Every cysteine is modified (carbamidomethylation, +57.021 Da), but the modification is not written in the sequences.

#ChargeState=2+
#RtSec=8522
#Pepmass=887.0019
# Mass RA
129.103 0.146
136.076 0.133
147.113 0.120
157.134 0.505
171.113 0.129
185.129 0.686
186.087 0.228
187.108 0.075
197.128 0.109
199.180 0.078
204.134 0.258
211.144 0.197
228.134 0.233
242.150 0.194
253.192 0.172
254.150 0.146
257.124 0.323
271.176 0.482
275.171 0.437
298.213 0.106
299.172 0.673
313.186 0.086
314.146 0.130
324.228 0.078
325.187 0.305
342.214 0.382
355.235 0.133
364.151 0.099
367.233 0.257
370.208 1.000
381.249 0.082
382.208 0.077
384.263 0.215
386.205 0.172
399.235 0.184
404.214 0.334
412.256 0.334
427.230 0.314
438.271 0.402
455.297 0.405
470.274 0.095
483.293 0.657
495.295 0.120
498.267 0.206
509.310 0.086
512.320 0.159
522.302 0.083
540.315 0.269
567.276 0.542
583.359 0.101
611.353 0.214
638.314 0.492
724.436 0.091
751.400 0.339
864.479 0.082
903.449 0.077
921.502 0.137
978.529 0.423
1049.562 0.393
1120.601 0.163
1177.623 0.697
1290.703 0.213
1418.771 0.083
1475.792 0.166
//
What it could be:
1. ALIGGALGAAGGILAYEAGK (99%)
Elemental formula: C80H133N21O24 | Backbone bonds with an ion: 18 of 19 | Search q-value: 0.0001 | Taxon: Caenorhabditis elegans | Measured neutral mass: 1771.989 Da
Peak annotations: 147.113 (y1), 204.134 (y2), 275.171 (y3), 404.214 (y4), 567.276 (y5), 638.314 (y6), 751.400 (y7), 864.479 (y8), 921.502 (y9), 978.529 (y10), 1049.562 (y11), 1120.601 (y12), 1177.623 (y13), 1290.703 (y14), 1418.771 (y16), 1475.792 (y17), 185.129 (b2), 298.213 (b3), 355.235 (b4), 412.256 (b5), 483.293 (b6), 724.436 (b9), 129.103 (y1-H2O), 187.108 (y2-NH3), 386.205 (y4-H2O), 157.134 (a2), 384.263 (a5), 455.297 (a6), 171.113 (IG internal), 186.087 (GGA internal), 228.134 (IGG internal), 242.150 (GAL internal), 257.124 (GAAG internal), 299.172 (IGGA internal), 313.186 (ALGA internal), 364.151 (AYE internal), 136.076 (Imm-Y)

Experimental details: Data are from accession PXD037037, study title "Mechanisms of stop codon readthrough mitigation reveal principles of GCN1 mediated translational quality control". Species listed for the study: Caenorhabditis elegans and Homo sapiens. Protein digestion was performed with trypsin. Mass spectrometer Q Exactive HF, fragmentation HCD.